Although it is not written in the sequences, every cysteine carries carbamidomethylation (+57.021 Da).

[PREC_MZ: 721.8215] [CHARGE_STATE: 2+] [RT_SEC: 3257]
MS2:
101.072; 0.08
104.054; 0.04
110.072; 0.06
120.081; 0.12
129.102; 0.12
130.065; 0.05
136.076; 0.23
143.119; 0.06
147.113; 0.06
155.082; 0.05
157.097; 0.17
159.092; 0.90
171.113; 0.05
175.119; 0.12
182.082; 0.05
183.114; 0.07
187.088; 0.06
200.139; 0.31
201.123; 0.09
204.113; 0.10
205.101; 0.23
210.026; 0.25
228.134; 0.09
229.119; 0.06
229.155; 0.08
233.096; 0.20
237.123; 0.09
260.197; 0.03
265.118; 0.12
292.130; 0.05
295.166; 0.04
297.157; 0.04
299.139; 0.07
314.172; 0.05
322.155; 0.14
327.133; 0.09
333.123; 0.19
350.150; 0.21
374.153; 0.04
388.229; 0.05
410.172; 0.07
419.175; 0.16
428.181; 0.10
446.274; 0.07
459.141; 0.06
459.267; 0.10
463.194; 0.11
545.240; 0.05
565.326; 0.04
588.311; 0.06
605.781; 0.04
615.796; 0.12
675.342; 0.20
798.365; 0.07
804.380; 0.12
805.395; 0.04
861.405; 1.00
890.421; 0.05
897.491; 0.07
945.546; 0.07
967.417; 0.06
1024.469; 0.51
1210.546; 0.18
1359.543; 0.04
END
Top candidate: TMW[Oxidation]FGESEANVR - 0.99
Formula: C62H91N17O21S | Error: -0.8 ppm | Explained intensity: 45% | Bond coverage: 8 of 11 | Protein match: Transitional endoplasmic reticulum ATPase (VCP, P55072) | Organism: Homo sapiens | Neutral mass: 1441.628 Da | Cleavage: one end was not made by the enzyme
Labelled peaks: 861.405 y8; 159.092 imm W; 205.101 a2; 350.150 internal-W[Oxidation]F; 233.096 b2; 675.342 y6; 1210.546 y10; 322.155 internal-W[Oxidation]F-CO; 120.081 imm F; 804.380 y7; 175.119 y1; 459.267 y4; 588.311 y5; 388.229 y3; 605.781 y10++; 104.054 imm M

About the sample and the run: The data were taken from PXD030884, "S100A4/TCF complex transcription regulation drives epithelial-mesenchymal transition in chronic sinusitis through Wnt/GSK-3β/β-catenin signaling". Biological source: Homo sapiens. Experimental condition: material: nasal mucosa tissue; clinical group: chronic rhinosinusitis. Protein cleavage by trypsin. Which instrument and fragmentation? Q Exactive HF and HCD.